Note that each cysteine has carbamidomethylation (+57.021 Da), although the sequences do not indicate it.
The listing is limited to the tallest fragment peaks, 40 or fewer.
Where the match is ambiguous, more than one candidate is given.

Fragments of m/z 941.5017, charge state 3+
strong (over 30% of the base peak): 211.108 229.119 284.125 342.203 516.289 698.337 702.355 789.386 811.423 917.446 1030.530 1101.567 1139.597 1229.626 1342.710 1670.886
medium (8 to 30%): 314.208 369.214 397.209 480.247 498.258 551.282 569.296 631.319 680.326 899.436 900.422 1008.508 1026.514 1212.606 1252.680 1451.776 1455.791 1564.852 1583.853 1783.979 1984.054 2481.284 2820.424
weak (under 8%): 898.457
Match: [Acetyl]-SVLPADITAELSQLLQALQSADNNIR (0.99)
Precursor mass error: +0.4 ppm
Intensity explained: 78%
Bond coverage: 16 of 25
Taxon: Sordaria macrospora
Annotated peaks: 211.11 (b2-H2O), 229.12 (b2), 284.13 (PAD internal), 314.21 (a3), 342.20 (b3), 397.21 (LPAD internal), 498.26 (PADIT internal), 516.29 (y4), 551.28 (y10++), 569.30 (PADITA internal), 631.32 (y5), 702.36 (y6), 789.39 (y7), 899.44 (y8-H2O), 900.42 (y8-NH3), 917.45 (y8), 1030.53 (y9), 1101.57 (y10), 1212.61 (y11-NH3), 1229.63 (y11), 1342.71 (y12), 1455.79 (y13), 1583.85 (y14), 1670.89 (y15), 1783.98 (y16), 1984.05 (y18), 2481.28 (y23)

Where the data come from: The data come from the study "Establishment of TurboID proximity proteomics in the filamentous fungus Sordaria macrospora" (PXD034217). This sample is of Sordaria macrospora origin. The sample: material: mycelium; medium: Sordaria Westergaard's medium with 50 nM biotin and 40 mg/L arginine; time: 4 days growth; treatment: biotin boost 10 µM, 30 min; extract: biotin affinity purification (Strep-Tactin). Proteins were subjected to digestion with trypsin. Acquisition instrument: Q Exactive HF. Fragments with a clear isotope pattern were recalculated as singly charged ions.